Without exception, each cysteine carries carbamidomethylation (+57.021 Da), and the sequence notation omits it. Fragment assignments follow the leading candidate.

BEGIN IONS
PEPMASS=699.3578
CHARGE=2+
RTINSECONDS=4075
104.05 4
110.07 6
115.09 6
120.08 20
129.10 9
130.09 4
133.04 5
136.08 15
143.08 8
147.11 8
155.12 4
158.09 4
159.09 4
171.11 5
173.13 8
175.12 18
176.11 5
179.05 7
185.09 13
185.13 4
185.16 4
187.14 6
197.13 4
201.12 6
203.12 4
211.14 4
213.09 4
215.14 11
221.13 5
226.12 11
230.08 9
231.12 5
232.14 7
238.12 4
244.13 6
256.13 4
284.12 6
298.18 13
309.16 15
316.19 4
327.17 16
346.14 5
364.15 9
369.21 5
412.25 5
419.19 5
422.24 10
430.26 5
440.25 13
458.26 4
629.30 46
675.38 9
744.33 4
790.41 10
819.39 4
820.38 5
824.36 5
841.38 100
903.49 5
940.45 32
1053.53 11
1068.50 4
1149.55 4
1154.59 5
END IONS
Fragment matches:
mz,ion
115.09,a2
136.08,immonium Y
143.08,b2
158.09,y1-NH3
175.12,y1
185.09,int. PD-CO
187.14,int. TL-CO
197.13,int. VP
213.09,int. PD
215.14,int. TL
226.12,b3-H2O
244.13,b3
284.12,int. PDA
298.18,int. TTL-H2O
316.19,int. TTL
327.17,b4-H2O
364.15,y6-NH3²⁺
440.25,b5-H2O
458.26,b5
629.30,y5
744.33,y6
824.36,y7-NH3
841.38,y7
940.45,y8
1053.53,y9
1154.59,y10
Hits:
* AATTLVPDAYGYR: 99%
Molecular formula: C63H96N16O20; Monoisotopic mass: 1396.6987 Da; Mass error: +1.7 ppm; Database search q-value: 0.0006; Neutral mass: 1396.701 Da
Probable second peptide in the scan: FTDMIDGQTITR [z=2] - y6 675.38, y7 790.41, y8 903.49, y10 1149.55

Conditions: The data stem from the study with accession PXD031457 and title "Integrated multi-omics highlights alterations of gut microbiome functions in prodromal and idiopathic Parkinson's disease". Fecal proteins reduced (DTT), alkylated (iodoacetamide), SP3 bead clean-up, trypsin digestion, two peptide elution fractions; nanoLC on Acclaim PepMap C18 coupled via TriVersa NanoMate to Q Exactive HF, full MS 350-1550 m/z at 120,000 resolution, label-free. Experimental condition: organism: human gut metagenome; material: feces. The enzyme used for digestion was trypsin. The data come from Q Exactive HF.